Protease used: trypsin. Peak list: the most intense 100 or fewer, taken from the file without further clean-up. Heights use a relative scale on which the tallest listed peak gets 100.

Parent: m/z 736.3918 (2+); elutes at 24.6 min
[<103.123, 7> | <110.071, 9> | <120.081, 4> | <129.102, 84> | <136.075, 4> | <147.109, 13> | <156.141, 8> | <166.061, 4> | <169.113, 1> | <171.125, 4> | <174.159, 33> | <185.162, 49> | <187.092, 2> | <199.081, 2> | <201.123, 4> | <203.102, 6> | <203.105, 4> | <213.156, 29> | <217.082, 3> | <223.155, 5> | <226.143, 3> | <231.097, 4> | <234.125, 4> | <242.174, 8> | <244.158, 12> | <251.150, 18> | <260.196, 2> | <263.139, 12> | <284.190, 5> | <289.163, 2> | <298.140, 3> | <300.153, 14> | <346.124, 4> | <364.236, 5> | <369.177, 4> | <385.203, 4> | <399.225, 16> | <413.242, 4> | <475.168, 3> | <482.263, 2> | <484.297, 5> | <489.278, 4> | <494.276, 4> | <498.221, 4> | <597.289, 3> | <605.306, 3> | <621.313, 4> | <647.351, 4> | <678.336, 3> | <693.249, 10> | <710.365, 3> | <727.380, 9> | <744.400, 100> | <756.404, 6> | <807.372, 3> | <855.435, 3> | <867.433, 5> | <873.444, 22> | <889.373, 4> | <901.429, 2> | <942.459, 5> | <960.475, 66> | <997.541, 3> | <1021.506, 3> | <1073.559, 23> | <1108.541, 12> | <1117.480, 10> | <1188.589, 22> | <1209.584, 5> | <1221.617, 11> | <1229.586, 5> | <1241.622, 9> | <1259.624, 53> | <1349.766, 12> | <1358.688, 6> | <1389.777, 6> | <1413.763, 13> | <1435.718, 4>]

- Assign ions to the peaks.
    201.123 LS internal
  217.082 SE internal
  289.163 y2
  399.225 b4
  413.242 IADL internal
  489.278 y4
  621.313 y12-H2O++
  647.351 y6
  727.380 parent-H2O++
  744.400 y7
  855.435 y8-H2O
  873.444 y8
  942.459 y9-H2O
  960.475 y9
  1073.559 y10
  1188.589 y11
  1241.622 y12-H2O
  1259.624 y12

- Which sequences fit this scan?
  VIADLSEPSASINR
Confidence: 0.99

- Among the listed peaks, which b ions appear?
  b4.

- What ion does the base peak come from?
  At m/z 744.400: y7, corresponding to the last 7 residues (PSASINR), charge 1+.

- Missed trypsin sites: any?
  No missed cleavages.

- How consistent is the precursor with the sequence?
  Against the calculated m/z of 736.3912, the error is +0.8 ppm.